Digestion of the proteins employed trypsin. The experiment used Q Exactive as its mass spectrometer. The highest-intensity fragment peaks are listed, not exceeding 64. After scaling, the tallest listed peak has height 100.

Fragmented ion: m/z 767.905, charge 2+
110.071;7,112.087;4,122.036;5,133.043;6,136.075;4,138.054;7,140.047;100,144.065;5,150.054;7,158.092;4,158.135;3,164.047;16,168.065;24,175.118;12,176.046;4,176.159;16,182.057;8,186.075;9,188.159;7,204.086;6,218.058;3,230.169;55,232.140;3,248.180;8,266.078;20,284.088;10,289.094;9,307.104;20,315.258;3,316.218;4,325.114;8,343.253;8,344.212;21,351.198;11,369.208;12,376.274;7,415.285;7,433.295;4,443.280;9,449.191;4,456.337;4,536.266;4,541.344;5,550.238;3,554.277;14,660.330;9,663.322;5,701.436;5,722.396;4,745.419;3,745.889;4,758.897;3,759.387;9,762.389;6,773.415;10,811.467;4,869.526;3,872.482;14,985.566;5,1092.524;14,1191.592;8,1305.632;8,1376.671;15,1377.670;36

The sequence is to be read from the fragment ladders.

The 2+ precursor at m/z 767.905 corresponds to a neutral mass of 1533.795 Da.

With water plus a proton (19.018) as the starting point, the y ladder from the C-terminus reads:
y1 175.118: +156.100 = R
y2 232.140: +57.022 = G
y4 449.191: +217.051 = tentatively C(+57.02) + G, order unknown
y5 550.238: +101.047 = T
y6 663.322: +113.084 = L/I
y7 762.389: +99.067 = V
y ion 1092.524: +330.135 = residues not identified by this step
y ion 1191.592: +99.068 = V
From the end of the y ladder to the whole peptide (MH+): 343.21 = N with the terminal +229.16

Here is the b series, read from the N-terminus and starting from a proton (1.007):
b1 344.212: +343.205 = N with the terminal +229.16
b2 443.280: +99.068 = V
b4 660.330: +217.050 = tentatively C(+57.02) + G, order unknown
b5 773.415: +113.085 = L/I
b6 872.482: +99.067 = V
b7 985.566: +113.084 = L/I

These steps get as far as (+229.16)-NV(217.050 Da)LVLT(217.051 Da)GR, leaving the gaps open. L stands for leucine or isoleucine, which have the same mass.

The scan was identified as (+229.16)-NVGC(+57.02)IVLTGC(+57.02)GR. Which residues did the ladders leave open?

The gap of 217.050 is GC(+57.02), calculated 217.052.
The gap of 217.051 is GC(+57.02), calculated 217.052.
The peptide's calculated mass is 1533.796 Da.

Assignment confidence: high
Identified fragments: {"y1": 175.118, "y2": 232.140, "y4": 449.191, "y5": 550.238, "y6": 663.322, "y7": 762.389, "y10": 1092.524, "y11": 1191.592, "b1": 344.212, "b2": 443.280, "b4": 660.330, "b5": 773.415, "b6": 872.482, "b7": 985.566, "y1-NH3": 158.092, "a1": 316.218, "a2": 415.285, "a5": 745.419, "prec-H2O^2": 758.897, "prec-NH3^2": 759.387, "immonium R-NH3": 112.087, "immonium C(cam)": 133.043, "tag ion": 230.169}